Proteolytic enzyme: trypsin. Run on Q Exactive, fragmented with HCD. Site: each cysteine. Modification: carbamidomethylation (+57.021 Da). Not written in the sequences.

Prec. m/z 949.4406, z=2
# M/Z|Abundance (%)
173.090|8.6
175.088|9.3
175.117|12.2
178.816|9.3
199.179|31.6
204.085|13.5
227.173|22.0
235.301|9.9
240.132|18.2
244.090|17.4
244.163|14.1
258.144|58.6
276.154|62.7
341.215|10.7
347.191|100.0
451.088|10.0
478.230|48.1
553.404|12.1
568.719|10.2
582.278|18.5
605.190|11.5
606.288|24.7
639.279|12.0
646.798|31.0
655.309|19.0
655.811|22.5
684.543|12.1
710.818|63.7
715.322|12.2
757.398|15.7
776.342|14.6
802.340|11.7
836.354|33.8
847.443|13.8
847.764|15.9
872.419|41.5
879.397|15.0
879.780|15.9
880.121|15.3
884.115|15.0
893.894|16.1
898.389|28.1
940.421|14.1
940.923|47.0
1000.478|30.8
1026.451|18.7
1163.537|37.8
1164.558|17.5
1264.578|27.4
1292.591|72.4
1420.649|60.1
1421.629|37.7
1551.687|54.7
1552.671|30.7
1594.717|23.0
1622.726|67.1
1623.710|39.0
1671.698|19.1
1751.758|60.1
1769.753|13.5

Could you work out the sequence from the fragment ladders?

Neutral precursor mass: 1896.867 Da, from m/z 949.4406 at charge 2+.

y series (read from the C-terminus; start 19.018, water plus a proton):
y2 276.154: +257.136 = a gap (could be A + W, or E + K, or R + T, in either order)
y3 347.191: +71.037 = A
y4 478.230: +131.039 = M
y5 606.288: +128.058 = Q
y7 898.389: +292.101 = a gap (could be E + Y, in either order)
y8 1026.451: +128.062 = Q
y 1671.698: +645.247 = residues not identified by this step
Last y -> MH+ (whole peptide): 226.18 = tentatively L/I + L/I

b ladder, read from the N-terminal end, beginning with a proton (1.007):
b2 227.173: +226.166 = tentatively L/I + L/I
b3 341.215: +114.042 = N
b 757.398: +416.183 = residues not identified by this step
b 872.419: +115.021 = D
b 1000.478: +128.059 = Q
b 1163.537: +163.059 = Y
b 1292.591: +129.054 = E
b 1420.649: +128.058 = Q
b 1551.687: +131.038 = M
b 1622.726: +71.039 = A
b 1751.758: +129.032 = E
Step from the last b ion to MH+ less water: 128.11 = K

The steps fix <226.166>N<416.183>DQYEQMAEK, where a mass stands for residues that they leave open.

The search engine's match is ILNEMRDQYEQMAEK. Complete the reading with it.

226.166 Da is IL, whose residues add up to 226.168.
416.183 Da is EMR, whose residues add up to 416.184.
The peptide's calculated mass is 1896.871 Da.

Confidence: 0.99
Peaks accounted for: 199.179 is a(2) | 227.173 is b(2) | 244.090 is internal NE | 258.144 is y(2)-H2O | 276.154 is y(2) | 341.215 is b(3) | 347.191 is y(3) | 478.230 is y(4) | 582.278 is b(9)++ | 606.288 is y(5) | 646.798 is b(10)++ | 710.818 is b(11)++ | 757.398 is b(6) | 776.342 is b(12)++ | 836.354 is y(13)++ | 872.419 is b(7) | 898.389 is y(7) | 940.421 is parent-H2O++ | 940.923 is parent-NH3++ | 1000.478 is b(8) | 1026.451 is y(8) | 1163.537 is b(9) | 1292.591 is b(10) | 1420.649 is b(11) | 1551.687 is b(12) | 1594.717 is a(13) | 1622.726 is b(13) | 1671.698 is y(13) | 1751.758 is b(14)